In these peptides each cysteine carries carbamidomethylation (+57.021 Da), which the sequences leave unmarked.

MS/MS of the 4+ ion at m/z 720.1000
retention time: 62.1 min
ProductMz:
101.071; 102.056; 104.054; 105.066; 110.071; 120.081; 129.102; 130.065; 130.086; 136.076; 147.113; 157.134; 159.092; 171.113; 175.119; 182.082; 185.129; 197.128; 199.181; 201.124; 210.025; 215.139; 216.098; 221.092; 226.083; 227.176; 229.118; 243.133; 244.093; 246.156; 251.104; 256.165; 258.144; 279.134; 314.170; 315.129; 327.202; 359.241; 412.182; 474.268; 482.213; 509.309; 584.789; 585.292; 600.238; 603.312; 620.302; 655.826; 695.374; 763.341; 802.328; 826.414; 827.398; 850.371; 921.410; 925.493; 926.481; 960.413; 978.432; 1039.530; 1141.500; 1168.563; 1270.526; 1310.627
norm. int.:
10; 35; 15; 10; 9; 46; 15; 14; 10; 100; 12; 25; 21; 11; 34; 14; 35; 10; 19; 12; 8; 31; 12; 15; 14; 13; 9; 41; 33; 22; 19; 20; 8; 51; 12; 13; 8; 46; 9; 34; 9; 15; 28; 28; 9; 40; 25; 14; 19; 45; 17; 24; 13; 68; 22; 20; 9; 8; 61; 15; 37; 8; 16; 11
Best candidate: ILGPGAGEMVNEAALALEYGASCEDIAR
Assignment confidence: very strong, 99%
Alternatives: -
Theoretical neutral mass: 2876.3684 Da
Error: +0.9 ppm
Matched intensity: 68%
Backbone bonds with an ion: 16 of 27
Protein: Dihydrolipoyl dehydrogenase, mitochondrial (DLD, P09622)
Protein positions: 455-482
Protein's organism: Homo sapiens
Neutral mass: 2876.371 Da
Order not fixed by the main ion series: G3-A6, G7-E8, V10-N11, A13-E18
Peak labels:
  175.119 y1
  246.156 y2
  359.241 y3
  474.268 y4
  603.312 y5
  763.341 y6
  850.371 y7
  921.410 y8
  978.432 y9
  1141.500 y10
  227.176 b2
  509.309 b6
  695.374 b8
  826.414 b9
  1039.530 b11
  1168.563 b12
  960.413 y9-18
  199.181 a2
  157.134 internal-AL-28
  171.113 internal-LG
  185.129 internal-AL
  201.124 internal-DI-28
  215.139 internal-LE-28
  216.098 internal-GAS
  221.092 internal-YG
  226.083 internal-NE-18
  229.118 internal-DI
  243.133 internal-LE
  244.093 internal-NE
  256.165 internal-AAL
  314.170 internal-ALE
  315.129 internal-NEA
  327.202 internal-AALA
  412.182 internal-PGAGE
  102.056 imm E
  104.054 imm M
  136.076 imm Y

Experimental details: The sample is from Homo sapiens. Sample conditions: material: ejaculated spermatozoa. The peptide ions were fragmented by HCD.